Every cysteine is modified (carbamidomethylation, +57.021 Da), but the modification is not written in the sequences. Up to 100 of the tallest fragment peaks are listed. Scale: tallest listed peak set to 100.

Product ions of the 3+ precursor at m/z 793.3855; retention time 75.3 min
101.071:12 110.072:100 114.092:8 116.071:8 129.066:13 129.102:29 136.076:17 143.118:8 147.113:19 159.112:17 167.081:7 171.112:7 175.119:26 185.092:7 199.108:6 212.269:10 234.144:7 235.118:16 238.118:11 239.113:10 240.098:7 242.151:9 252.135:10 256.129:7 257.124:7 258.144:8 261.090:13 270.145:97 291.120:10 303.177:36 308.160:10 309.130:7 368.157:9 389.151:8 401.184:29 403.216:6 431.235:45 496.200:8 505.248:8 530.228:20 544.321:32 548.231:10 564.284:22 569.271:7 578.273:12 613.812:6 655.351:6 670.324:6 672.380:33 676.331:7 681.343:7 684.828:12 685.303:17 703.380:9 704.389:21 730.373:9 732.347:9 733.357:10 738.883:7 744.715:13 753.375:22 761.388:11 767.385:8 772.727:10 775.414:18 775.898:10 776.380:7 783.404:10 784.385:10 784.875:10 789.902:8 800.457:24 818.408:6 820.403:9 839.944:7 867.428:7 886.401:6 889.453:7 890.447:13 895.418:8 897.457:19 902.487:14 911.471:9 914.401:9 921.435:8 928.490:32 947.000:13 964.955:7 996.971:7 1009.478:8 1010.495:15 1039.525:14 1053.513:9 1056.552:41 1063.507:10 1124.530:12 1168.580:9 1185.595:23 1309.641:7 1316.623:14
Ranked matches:
- GNHTLFHNPHVNPLPTGYEHP | 0.95
PTMs: none
Molecular formula: C108H152N32O30
Calculated mass: 2377.1352 Da
Precursor mass error: -0.2 ppm
Share of listed intensity explained: 21%
Backbone bonds with an ion: 10 of 20
Observed mass: 2377.135 Da
Peptide ends: one end was not made by the enzyme
Residues whose order the peaks leave open: G1-H3, T4-F6, H7-N8, P9-H10, P15-E19
Labelled peaks:
y1+ 116.071
y9+ 1010.495
y10+ 1124.530
b3+ 309.130
b6+ 670.324
b8+ 921.435
b10++ 578.273
b12++ 684.828
b13++ 733.357
b14++ 789.902
b19++ 1063.507
y2-H2O+ 235.118
y6-H2O+ 685.303
y8-H2O+ 895.418
b3-H2O+ 291.120
b5-H2O+ 505.248
b10-H2O++ 569.271
b12-NH3++ 676.331
Imm-H 110.072
Imm-Y 136.076

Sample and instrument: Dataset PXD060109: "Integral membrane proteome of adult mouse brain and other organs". Sample origin: Mus musculus. Sample conditions: genotype: wild type; material: heart; extract: integral membrane fraction (carbonate-extracted); time: adult. The digestion used trypsin.